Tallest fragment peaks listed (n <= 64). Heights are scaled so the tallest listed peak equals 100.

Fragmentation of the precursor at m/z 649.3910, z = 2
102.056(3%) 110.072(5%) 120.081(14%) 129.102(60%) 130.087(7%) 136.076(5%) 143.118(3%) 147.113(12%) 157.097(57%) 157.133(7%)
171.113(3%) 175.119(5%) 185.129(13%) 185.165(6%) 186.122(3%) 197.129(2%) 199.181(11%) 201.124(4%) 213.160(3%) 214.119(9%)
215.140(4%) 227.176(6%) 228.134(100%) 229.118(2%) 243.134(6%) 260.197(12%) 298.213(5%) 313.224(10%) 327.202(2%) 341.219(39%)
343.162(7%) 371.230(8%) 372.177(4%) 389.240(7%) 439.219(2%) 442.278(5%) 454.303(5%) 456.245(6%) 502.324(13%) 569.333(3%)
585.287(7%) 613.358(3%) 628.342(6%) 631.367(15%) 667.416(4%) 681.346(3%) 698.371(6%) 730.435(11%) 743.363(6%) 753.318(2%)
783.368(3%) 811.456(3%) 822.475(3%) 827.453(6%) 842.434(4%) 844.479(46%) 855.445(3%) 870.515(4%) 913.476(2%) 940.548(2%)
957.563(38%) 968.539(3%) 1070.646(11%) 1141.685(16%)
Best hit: [Carbamyl]-IALLNVELELK
P(correct): 0.99
Other candidates: nothing close
Modifications: carbamylation on the N-terminus
Monoisotopic mass: 1296.7653 Da
Error: +1.7 ppm
Matched intensity: 83%
From protein: T-complex protein 1 subunit eta (CCT7, Q99832)
Position in protein: 237-247
Stretches of unproven order: none
Fragment ions: [(147.113, "y1"), (260.197, "y2"), (389.240, "y3"), (502.324, "y4"), (631.367, "y5"), (730.435, "y6"), (844.479, "y7"), (957.563, "y8"), (1070.646, "y9"), (1141.685, "y10"), (157.097, "b1"), (228.134, "b2"), (341.219, "b3"), (454.303, "b4"), (667.416, "b6"), (130.087, "y1-NH3"), (371.230, "y3-H2O"), (613.358, "y5-H2O"), (827.453, "y7-NH3"), (129.102, "a1"), (313.224, "a3"), (157.133, "internal AL-CO"), (185.129, "internal AL"), (186.122, "internal NV-CO"), (199.181, "internal LL-CO"), (201.124, "internal VE-CO"), (214.119, "internal NV"), (215.140, "internal EL-CO"), (227.176, "internal LL"), (229.118, "internal VE"), (243.134, "internal EL"), (298.213, "internal ALL"), (327.202, "internal LNV"), (343.162, "internal NVE"), (372.177, "internal ELE"), (456.245, "internal LNVE"), (102.056, "immonium E")]

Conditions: Organism(s): Homo sapiens. The sample: material: cell line; strain: SNU119. Proteins were subjected to digestion with trypsin. These are HCD spectra.